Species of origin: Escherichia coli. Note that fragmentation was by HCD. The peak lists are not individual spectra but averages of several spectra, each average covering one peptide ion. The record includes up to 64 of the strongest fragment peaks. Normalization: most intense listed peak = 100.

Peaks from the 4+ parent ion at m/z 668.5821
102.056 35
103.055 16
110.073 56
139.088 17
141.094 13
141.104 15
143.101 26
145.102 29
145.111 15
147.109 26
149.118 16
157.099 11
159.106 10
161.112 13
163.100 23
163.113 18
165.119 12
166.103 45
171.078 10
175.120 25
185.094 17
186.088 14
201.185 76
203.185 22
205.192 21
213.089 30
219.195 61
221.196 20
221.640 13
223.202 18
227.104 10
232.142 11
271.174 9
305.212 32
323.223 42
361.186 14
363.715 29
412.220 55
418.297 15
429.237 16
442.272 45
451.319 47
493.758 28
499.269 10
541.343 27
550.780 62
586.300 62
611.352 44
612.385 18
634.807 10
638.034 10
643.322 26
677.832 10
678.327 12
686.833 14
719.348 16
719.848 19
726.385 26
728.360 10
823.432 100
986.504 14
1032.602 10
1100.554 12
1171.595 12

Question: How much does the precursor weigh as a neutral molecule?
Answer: The calculation (m/z − 1.00728) × 4 returns 2670.299 Da.

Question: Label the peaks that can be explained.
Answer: y1 (451.319), y2 (611.352), y3 (726.385), y4 (823.432), y4 2+ (412.220), b1 (442.272), b1 2+ (221.640), b2 (541.343), b2 2+ (271.174), b3 (612.385), b4 2+ (363.715), b5 2+ (429.237), b6 (986.504), b6 2+ (493.758), b7 (1100.554), b7 2+ (550.780), b8 (1171.595), b8 2+ (586.300), b9 2+ (643.322), b10 2+ (686.833), b9-NH3 2+ (634.807), b10-H2O 2+ (677.832), b10-NH3 2+ (678.327), b11-H2O 2+ (728.360), int PD-CO (185.094), int AN (186.088), int PD (213.089), imm E (102.056), imm H (110.073), cleaved tag (305.212)

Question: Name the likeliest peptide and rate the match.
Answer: (itraq8)-HVANMENANSTEFVPDC(cam)K(itraq8) - 0.99

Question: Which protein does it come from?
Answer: CTP synthase (pyrG, P0A7E5), residues 392 to 409.

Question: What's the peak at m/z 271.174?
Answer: m/z 271.174 represents b2 2+, namely the first 2 residues (HV), charge 2+.